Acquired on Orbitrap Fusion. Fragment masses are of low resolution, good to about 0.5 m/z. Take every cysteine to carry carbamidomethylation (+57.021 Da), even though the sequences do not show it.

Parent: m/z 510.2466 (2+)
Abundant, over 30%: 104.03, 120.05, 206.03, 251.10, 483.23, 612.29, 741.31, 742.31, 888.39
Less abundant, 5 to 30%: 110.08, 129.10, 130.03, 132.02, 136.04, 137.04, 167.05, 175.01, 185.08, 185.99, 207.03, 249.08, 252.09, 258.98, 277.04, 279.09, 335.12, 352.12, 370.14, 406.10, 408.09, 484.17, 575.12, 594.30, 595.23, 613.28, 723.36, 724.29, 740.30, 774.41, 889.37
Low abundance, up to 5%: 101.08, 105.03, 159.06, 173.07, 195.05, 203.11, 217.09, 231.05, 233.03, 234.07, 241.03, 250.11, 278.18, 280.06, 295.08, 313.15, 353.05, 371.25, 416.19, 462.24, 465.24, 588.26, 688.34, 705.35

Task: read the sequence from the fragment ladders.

From precursor m/z 510.2466 and charge 2+, the neutral mass comes to 1018.479 Da.

y ladder from the C-terminus, baseline water + proton = 19.018:
y? 185.08: +166.06 = residues not identified by this step
y? 313.15: +128.07 = K/Q
y? 370.14: +56.99 = G
y? 483.23: +113.09 = L/I
y? 612.29: +129.06 = E
y? 741.31: +129.02 = E
y? 888.39: +147.08 = F
Final y -> MH+: 131.10 = M

Here is the b series, read from the N-terminus and starting from a proton (1.007):
b2 279.09: +278.08 = a mass that would fit D + Y, or F + M, or M + M(+15.99)
b3 408.09: +129.00 = E

So far the sequence reads MFEELG(K/Q){166.06}, with masses in place of the unread parts. Leu and Ile weigh the same, so both are written L.

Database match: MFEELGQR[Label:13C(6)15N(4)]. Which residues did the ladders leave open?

166.06 = R[Label:13C(6)15N(4)] (calculated 166.109)
Whole peptide: calculated 1018.478 Da, measured 1018.479.

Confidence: very strong
Fragment assignments: 185.08 -> y(1), 313.15 -> y(2), 370.14 -> y(3), 483.23 -> y(4), 612.29 -> y(5), 741.31 -> y(6), 888.39 -> y(7), 279.09 -> b(2), 408.09 -> b(3), 167.05 -> y(1)-H2O, 295.08 -> y(2)-H2O, 352.12 -> y(3)-H2O, 465.24 -> y(4)-H2O, 594.30 -> y(5)-H2O, 723.36 -> y(6)-H2O, 251.10 -> a(2), 120.05 -> Imm-F, 484.17 -> y(4) M+1, 613.28 -> y(5) M+1, 742.31 -> y(6) M+1, 889.37 -> y(7) M+1